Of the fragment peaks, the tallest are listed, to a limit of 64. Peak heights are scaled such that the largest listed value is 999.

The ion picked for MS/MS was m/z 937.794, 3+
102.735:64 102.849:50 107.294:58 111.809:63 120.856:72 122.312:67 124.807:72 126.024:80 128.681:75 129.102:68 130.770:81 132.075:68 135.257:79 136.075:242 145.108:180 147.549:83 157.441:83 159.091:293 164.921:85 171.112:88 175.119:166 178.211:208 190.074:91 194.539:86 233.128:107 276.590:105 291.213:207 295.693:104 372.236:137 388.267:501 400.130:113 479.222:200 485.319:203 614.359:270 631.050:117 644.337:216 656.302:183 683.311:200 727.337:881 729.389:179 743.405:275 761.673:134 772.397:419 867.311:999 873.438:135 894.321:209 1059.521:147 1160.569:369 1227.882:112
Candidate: [iTRAQ4plex]-NLLEN[Deamidated]SGWVTQYTPYQPEVSQGR
Assignment confidence: 90%
Modified residues: an iTRAQ 4-plex tag on the N-terminus and deamidation on N5; Formula: C122[13C]3H187N32[15N]O41; Bond coverage: 9 of 22; Protein match: Glycine dehydrogenase (decarboxylating), mitochondrial (Gldc, Q91W43); Taxon: Mus musculus
What each peak is:
imm(Y) 136.075
intact tag 145.108
imm(W) 159.091
y(1) 175.119
b(2) 372.236
b(3) 485.319
b(4) 614.359
b(5) 729.389
y(7) 772.397
b(7) 873.438
b(8) 1059.521
y(10) 1160.569

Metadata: The sample material stems from Mus musculus. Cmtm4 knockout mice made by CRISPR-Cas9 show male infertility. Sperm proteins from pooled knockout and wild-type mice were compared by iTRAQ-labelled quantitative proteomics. Experimental condition: material: sperm; itraq mix: Cmtm4 knockout and wild type. Proteolytic enzyme: trypsin. Mass spectrometer: Q Exactive.